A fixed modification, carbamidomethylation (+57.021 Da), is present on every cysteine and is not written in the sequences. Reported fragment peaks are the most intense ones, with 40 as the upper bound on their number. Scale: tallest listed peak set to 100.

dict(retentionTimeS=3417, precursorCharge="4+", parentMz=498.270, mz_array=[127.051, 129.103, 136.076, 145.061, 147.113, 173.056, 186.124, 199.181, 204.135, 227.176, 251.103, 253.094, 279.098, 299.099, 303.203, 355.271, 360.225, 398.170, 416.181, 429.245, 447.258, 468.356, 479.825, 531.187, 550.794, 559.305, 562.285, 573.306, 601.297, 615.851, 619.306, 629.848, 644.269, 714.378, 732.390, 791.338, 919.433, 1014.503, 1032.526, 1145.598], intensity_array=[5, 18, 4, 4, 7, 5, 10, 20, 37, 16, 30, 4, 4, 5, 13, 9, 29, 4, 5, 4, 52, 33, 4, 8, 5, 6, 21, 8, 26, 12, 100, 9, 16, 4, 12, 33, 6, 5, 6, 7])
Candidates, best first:
#1 DYDHLFKLLIIGDSGVGK | 99%
PTMs: none; Calculated mass: 1989.0571 Da; Share of listed intensity explained: 93%; Cleavages seen: 15 of 17; Protein match: Ras-related protein Rab-35 (RAB35, Q15286); Protein positions: 4-21; Species: Homo sapiens
Fragment assignments:
- y(7), 619.306
- y(5), 447.258
- y(2), 204.135
- b(6), 791.338
- int(KLLI), 468.356
- a(2), 251.103
- y(4), 360.225
- y(7)-H2O, 601.297
- y(6), 562.285
- int(LL-CO), 199.181
- y(1)-H2O, 129.103
- int(LL), 227.176
- b(5), 644.269
- y(3), 303.203
- y(8), 732.390
- y(2)-H2O, 186.124
- b(10)++, 629.848
- int(KLL), 355.271
- b(9)++, 573.306
- b(4), 531.187
- y(1), 147.113
- b(9), 1145.598
- b(8), 1032.526
- b(7), 919.433
- int(SG-H2O), 127.051
- int(GD), 173.056
- b(8)-H2O, 1014.503
- int(DH), 253.094
- Y immonium, 136.076
- y(5)-H2O, 429.245
- b(2), 279.098
- y(8)-H2O, 714.378
- int(SG), 145.061

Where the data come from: The sample originates from Homo sapiens. Digestion was done with trypsin. Precursors were fragmented using HCD.